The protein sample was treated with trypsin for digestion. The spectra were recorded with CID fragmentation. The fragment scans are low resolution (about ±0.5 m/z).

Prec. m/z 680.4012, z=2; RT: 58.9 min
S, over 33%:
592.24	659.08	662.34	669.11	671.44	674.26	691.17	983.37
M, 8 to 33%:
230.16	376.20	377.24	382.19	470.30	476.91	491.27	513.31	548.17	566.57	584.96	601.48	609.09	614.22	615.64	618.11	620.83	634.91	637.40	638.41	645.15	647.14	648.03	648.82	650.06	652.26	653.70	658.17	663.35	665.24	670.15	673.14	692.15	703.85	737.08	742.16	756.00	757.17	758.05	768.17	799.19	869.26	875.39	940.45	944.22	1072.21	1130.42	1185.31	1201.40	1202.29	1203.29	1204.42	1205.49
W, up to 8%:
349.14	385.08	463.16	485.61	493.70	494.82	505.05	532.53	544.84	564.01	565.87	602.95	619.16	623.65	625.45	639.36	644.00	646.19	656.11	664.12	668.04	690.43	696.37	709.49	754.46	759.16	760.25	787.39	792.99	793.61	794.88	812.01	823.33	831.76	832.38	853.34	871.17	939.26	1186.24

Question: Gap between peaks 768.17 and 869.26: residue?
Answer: Difference 101.09, in line with threonine (T) (residue mass 101.05).

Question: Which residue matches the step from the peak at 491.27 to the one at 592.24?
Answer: The gap is 100.97, which matches threonine (T), residue mass 101.05.

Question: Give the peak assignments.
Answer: 669.11: y6, 768.17: y7, 869.26: y8, 983.37: y9, 377.24: b1, 491.27: b2, 592.24: b3, 691.17: b4, 944.22: b7, 1072.21: b8, 1185.31: b9, 673.14: b4-H2O, 674.26: b4-NH3, 349.14: a1, 463.16: a2, 564.01: a3, 760.25: a5, 671.44: precursor-H2O²⁺, 670.15: y6 isotope, 692.15: b4 isotope, 1186.24: b9 isotope

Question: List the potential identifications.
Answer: [TMT6plex]-FNTVPGVQLR
Estimated confidence: 99%

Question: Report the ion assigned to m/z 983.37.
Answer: The ion y9 gives the peak at m/z 983.37; it corresponds to the last 9 residues (NTVPGVQLR), charge 1+.

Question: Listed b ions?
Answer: b1, b2, b3, b4, b7, b8 and b9.

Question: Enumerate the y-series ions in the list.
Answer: y6, y7, y8 and y9.